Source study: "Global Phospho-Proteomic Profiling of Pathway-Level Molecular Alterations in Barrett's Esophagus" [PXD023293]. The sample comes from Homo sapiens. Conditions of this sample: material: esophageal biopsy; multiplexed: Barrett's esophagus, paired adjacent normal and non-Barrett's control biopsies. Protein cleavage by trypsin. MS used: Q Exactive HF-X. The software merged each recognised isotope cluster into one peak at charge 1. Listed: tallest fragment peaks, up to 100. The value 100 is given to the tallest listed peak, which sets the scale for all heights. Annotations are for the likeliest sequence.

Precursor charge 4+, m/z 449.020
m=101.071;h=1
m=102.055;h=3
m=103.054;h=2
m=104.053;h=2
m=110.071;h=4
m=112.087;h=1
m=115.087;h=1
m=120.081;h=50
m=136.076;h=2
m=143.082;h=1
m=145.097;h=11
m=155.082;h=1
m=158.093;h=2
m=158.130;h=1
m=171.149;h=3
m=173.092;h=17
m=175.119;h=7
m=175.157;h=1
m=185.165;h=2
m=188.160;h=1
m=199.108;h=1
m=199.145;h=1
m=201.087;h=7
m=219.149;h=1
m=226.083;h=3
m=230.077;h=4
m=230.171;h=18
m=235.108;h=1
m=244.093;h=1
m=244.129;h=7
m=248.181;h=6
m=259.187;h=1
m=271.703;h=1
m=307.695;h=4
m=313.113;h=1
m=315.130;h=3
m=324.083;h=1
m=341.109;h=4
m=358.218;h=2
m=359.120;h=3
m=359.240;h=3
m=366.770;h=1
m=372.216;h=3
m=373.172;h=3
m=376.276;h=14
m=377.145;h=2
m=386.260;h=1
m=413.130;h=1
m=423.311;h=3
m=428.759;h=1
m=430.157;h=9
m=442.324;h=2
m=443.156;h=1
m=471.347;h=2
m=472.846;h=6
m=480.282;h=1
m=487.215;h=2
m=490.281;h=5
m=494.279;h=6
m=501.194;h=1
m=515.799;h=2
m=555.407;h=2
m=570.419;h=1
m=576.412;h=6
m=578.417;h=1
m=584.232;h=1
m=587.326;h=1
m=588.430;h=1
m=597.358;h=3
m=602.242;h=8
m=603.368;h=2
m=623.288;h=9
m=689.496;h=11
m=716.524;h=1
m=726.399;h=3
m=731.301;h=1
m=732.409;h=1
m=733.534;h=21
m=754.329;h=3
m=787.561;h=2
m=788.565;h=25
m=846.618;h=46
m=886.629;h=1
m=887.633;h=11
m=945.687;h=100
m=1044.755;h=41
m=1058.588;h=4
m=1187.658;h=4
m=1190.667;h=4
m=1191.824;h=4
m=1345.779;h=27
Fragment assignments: 376.276 y(1) +K(tmt), 733.534 y(2) +K(tmt), 846.618 y(3) +L, 945.687 y(4) +V, 1044.755 y(5) +V, 1191.824 y(6) +F, 173.092 b(2) +TA, 244.129 b(3) +A, 373.172 b(4) +E, 487.215 b(5) +N, 602.242 b(6) +D, 155.082 b(2)-H2O, 584.232 b(6)-H2O, 731.301 b(7)-H2O, 145.097 a(2), 115.087 internal AA-CO, 143.082 internal AA, 171.149 internal VV-CO, 199.145 internal VV, 201.087 internal AE, 226.083 internal EN-H2O, 230.077 internal ND, 244.093 internal EN, 315.130 internal AEN, 341.109 internal END-H2O, 359.120 internal END, 377.145 internal NDF, 430.157 internal AEND, 471.347 internal LK(tmt), 570.419 internal VLK(tmt), 102.055 imm(E), 120.081 imm(F), 230.171 tag ion
First choice: TAAENDFVVLK(tmt)K(tmt) (confident, 99%)
Elemental formula: C76[13C]8H139N17[15N]2O23
Bond coverage: 10 of 11
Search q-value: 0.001
Species: Homo sapiens
Precursor neutral mass: 1792.051 Da